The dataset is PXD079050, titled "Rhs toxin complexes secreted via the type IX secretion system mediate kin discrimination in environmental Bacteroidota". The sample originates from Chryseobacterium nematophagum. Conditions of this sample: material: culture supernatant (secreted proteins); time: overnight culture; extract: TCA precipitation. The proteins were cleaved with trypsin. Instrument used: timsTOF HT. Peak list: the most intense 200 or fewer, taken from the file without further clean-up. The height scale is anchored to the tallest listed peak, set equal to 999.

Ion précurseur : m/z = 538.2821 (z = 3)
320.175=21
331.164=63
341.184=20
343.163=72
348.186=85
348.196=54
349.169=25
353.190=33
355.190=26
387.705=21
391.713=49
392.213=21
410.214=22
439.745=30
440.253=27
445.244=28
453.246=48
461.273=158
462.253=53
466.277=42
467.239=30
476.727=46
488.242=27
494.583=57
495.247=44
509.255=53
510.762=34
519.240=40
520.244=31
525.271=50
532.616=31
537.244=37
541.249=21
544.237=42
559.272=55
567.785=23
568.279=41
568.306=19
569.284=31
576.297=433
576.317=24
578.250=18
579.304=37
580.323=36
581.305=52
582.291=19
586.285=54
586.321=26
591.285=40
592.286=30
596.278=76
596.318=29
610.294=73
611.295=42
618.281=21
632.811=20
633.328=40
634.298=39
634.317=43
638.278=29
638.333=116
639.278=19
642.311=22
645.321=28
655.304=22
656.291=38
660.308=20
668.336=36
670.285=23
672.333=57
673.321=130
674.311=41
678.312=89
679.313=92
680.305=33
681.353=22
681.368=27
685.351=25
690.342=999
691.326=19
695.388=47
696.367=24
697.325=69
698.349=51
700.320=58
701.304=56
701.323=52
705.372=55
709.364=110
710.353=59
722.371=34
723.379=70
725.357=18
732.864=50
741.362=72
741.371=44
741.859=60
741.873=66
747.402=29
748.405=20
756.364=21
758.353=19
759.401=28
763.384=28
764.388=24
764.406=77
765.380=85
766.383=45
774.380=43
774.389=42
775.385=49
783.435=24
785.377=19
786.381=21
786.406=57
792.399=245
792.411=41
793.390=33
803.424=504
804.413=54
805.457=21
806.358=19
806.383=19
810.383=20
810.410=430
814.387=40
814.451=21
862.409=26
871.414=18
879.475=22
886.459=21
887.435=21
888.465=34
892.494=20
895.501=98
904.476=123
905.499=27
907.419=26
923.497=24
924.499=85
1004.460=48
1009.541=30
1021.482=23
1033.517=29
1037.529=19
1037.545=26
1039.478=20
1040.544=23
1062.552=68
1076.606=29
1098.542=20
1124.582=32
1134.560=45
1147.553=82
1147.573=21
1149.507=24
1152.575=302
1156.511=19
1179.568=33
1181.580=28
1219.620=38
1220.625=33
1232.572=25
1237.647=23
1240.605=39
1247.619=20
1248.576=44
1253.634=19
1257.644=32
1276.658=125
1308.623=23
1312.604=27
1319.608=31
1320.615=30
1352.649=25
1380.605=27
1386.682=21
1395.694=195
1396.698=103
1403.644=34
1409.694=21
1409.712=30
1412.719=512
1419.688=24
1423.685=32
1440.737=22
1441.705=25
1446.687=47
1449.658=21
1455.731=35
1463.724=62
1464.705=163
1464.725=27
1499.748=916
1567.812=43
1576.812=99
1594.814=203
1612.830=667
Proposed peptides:
  ISHKNETLNDLNSK: 0.99
Elemental formula: C67H113N21O25; Theoretical neutral mass: 1611.8216 Da; From protein: Zinc ribbon domain protein (D1631_13110, A0A3M7TI79); Organism: Chryseobacterium nematophagum; Observed mass: 1611.824 Da; Order not fixed by the main ion series: N12-K14
Labelled peaks: 320.175 = b3-H2O | 331.164 = y3-NH3 | 343.163 = internal LND | 348.186 = y3 | 355.190 = b6++ | 453.246 = b8-H2O++ | 461.273 = y4 | 462.253 = b8++ | 466.277 = b4 | 467.239 = internal SHKN | 510.762 = b9-NH3++ | 532.616 = prec-NH3+++ | 559.272 = y5-NH3 | 567.785 = b10-H2O++ | 568.279 = b10-NH3++ | 576.297 = y5 | 580.323 = b5 | 633.328 = b11++ | 638.333 = y11++ | 672.333 = y6-H2O | 673.321 = y6-NH3 | 681.353 = b12-H2O++ | 681.368 = a6 | 690.342 = y6 | 698.349 = y12-NH3++ | 709.364 = b6 | 725.357 = b13-NH3++ | 741.371 = y13-H2O++ | 741.873 = y13-NH3++ | 786.406 = y7-NH3 | 792.399 = b7-H2O | 793.390 = b7-NH3 | 803.424 = y7 | 810.410 = b7 | 886.459 = y8-H2O | 887.435 = y8-NH3 | 895.501 = a8 | 904.476 = y8 | 905.499 = b8-H2O | 923.497 = b8 | 1009.541 = a9 | 1033.517 = y9 | 1037.545 = b9 | 1134.560 = b10-H2O | 1147.553 = y10 | 1152.575 = b10 | 1247.619 = b11-H2O | 1257.644 = y11-H2O | 1395.694 = y12-NH3 | 1396.698 = y12-NH3 iso1 | 1412.719 = y12 | 1499.748 = y13 | 1612.830 = prec